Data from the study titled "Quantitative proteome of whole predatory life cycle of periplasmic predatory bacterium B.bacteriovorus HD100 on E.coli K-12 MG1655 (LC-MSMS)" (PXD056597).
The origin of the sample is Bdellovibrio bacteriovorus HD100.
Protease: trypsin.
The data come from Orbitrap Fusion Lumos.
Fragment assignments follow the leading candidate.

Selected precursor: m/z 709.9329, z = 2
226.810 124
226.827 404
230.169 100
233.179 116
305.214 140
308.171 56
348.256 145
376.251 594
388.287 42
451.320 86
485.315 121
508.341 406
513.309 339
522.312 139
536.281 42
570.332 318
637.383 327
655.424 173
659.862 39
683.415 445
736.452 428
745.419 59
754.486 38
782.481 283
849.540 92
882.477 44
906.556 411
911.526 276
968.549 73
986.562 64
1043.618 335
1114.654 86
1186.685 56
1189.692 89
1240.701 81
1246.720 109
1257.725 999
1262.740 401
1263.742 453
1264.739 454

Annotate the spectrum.
305.214 = intact tag, 308.171 = int HGI, 348.256 = a1, 376.251 = b1, 451.320 = y1, 485.315 = a2, 508.341 = y2, 513.309 = b2, 522.312 = y7++, 570.332 = b3, 637.383 = y3, 655.424 = a4, 683.415 = b4, 736.452 = y4, 754.486 = a5, 782.481 = b5, 849.540 = y5, 906.556 = y6, 911.526 = b6, 968.549 = b7, 1043.618 = y7

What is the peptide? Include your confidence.
[TMTpro]-AHGIVEGK[TMTpro] (almost certain)

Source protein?
Cell shape-determining protein MreC (mreC, Q6MKE1), residues 227 to 234.

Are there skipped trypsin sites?
There are none.

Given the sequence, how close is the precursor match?
Since the calculated m/z is 709.9342, the error works out to -1.8 ppm.

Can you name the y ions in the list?
y1, y2, y3, y4, y5, y6 and y7.